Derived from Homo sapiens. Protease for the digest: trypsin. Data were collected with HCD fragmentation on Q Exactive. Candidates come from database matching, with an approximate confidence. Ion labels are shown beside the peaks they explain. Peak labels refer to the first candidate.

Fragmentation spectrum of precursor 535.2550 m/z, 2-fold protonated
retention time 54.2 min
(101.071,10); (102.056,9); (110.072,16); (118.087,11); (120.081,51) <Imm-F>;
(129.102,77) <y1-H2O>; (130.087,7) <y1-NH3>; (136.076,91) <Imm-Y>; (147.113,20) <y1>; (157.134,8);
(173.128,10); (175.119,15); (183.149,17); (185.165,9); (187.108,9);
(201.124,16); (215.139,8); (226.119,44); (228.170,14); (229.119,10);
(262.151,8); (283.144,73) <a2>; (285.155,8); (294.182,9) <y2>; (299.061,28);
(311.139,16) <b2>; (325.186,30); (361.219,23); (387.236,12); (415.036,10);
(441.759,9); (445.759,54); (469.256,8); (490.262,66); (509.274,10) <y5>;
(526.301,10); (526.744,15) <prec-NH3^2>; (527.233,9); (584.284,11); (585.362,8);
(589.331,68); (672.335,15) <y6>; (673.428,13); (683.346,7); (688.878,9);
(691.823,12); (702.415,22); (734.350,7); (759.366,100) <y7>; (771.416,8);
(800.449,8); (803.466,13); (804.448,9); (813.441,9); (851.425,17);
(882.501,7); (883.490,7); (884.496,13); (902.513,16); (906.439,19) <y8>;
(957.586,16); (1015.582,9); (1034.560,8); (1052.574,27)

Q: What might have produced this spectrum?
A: YFSYSGAFK
Conf.: 99%